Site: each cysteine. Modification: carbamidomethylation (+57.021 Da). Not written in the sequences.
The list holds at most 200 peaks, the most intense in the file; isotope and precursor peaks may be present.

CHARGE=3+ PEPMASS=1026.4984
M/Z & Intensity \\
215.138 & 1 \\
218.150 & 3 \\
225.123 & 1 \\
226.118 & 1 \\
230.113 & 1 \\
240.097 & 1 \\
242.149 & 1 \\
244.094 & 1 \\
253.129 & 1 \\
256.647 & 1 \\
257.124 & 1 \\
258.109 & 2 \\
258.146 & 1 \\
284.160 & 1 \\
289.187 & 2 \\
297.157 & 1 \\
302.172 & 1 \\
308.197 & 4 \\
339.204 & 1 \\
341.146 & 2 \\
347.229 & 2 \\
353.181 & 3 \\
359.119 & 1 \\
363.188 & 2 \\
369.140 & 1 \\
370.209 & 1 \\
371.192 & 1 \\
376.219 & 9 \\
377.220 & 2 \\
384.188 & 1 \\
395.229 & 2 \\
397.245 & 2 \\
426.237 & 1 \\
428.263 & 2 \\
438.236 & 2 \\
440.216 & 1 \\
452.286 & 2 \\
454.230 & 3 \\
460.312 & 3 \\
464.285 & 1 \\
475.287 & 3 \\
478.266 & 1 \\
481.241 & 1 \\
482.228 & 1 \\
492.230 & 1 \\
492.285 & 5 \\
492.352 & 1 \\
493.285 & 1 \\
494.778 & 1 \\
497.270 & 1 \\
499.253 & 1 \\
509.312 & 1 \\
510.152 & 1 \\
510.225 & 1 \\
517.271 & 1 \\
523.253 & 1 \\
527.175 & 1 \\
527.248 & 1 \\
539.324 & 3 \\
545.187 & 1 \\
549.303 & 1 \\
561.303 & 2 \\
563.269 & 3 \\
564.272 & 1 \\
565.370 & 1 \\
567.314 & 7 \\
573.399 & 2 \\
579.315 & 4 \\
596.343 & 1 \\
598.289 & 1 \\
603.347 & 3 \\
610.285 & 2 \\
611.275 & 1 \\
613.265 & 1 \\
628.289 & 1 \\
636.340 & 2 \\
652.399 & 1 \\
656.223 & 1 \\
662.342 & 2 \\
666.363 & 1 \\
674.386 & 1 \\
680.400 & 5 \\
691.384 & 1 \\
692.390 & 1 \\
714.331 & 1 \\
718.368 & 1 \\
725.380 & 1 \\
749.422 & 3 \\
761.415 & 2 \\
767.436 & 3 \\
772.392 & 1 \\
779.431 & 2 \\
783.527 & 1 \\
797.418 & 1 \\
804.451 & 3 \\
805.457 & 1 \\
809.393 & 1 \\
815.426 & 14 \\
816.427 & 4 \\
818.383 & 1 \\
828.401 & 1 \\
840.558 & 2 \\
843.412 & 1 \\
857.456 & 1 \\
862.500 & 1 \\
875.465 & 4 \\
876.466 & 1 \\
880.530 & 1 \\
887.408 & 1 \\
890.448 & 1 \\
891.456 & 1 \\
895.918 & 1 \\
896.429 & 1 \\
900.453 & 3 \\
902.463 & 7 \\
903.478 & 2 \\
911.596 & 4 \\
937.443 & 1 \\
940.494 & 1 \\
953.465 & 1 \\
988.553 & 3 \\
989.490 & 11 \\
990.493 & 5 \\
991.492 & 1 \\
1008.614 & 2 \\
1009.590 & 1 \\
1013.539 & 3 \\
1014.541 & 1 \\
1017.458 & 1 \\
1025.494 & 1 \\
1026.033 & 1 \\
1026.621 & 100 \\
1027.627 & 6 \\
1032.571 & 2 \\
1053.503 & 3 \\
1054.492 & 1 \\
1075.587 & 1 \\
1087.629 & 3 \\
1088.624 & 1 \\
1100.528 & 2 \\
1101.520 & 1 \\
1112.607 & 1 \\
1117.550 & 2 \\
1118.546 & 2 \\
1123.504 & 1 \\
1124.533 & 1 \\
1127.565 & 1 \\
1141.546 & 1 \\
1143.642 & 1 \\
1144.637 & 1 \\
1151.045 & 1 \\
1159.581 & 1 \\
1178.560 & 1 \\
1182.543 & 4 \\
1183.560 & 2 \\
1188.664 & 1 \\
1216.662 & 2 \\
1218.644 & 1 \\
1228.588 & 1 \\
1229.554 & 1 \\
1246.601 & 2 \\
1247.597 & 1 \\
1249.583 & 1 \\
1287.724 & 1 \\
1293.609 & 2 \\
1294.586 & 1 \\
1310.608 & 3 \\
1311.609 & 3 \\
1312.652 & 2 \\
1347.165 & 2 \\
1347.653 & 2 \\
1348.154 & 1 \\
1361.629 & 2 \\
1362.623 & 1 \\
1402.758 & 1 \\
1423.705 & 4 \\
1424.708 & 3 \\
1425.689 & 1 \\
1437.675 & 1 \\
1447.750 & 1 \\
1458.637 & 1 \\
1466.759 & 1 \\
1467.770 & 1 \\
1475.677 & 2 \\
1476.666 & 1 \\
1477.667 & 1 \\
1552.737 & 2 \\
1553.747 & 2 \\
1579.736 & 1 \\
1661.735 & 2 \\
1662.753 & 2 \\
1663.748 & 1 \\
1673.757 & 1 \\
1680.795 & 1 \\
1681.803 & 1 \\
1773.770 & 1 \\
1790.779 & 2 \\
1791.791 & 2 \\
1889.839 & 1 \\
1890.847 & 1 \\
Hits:
#1 TVPSPPISPQALVEGENDEQSSPDQVSAAK [0.99]
Calculated mass: 3076.4837 Da
Share of listed intensity explained: 30%
Bond coverage: 21 of 29
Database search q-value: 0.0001
Protein match: E3 ubiquitin-protein ligase UBR4 (Ubr4, A2AN08)
Protein positions: 205-234
Observed mass: 3076.473 Da
Order not fixed by the main ion series: T1-S4, P9-A11, G15-E16, A29-K30
Labelled peaks:
218.150	y2
230.113	SAA internal
258.146	VSA internal
284.160	VPS internal
289.187	y3
297.157	PQA internal
302.172	y6++
308.197	PPI internal
341.146	PDQ internal
359.119	END internal
376.219	y4
377.220	y4 13C
384.188	SPQA internal
395.229	SPPI internal
426.237	ISPQ internal
440.216	PDQV internal
475.287	y5
492.285	PSPPI internal
493.285	PSPPI internal 13C
509.312	PQALV internal
527.248	PDQVS internal
561.303	b6-H2O
579.315	b6
598.289	PDQVSA internal
603.347	y6
674.386	b7-H2O
692.390	b7
718.368	y7
761.415	b8-H2O
779.431	b8
797.418	y8-H2O
815.426	y8
816.427	y8 13C
902.463	y9
989.490	y10
990.493	y10 13C
991.492	y10 13C2
1075.587	b11
1100.528	y11-NH3
1117.550	y11
1118.546	y11 13C
1141.546	y22-NH3++
1188.664	b12
1228.588	y12-H2O
1229.554	y12-NH3
1246.601	y12
1247.597	y12 13C
1287.724	b13
1347.165	y26++
1361.629	y13
1362.623	y13 13C
1458.637	y14-NH3
1475.677	y14
1661.735	y16
1773.770	y17-NH3
1790.779	y17
1791.791	y17 13C
1889.839	y18
1890.847	y18 13C
Further peaks fit a co-eluting peptide: VIIEDEQLVLGASQEPVGR, charge 2, m/z 1026.55; its peaks: y4 428.263, y7 772.392, y9 900.453, b8 940.494, y10 1013.539, y11 1112.607

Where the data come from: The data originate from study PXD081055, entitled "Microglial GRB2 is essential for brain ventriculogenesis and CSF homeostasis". The biological material was derived from Mus musculus. The study asks how loss of the adaptor protein GRB2 in microglia affects brain development and cerebrospinal fluid homeostasis. Whole brains from control (Grb2 fl/fl) mice and hydrocephalic mice with microglia-specific Grb2 deletion (Cx3cr1-Cre Grb2 fl/fl) were compared by label-free proteomics. Sample conditions: material: whole brain; genotype: microglia-specific Grb2 knockout (Cx3cr1-Cre Grb2 fl/fl); health: hydrocephalus. The digest was prepared with trypsin. Run on Q Exactive Plus, fragmented with HCD.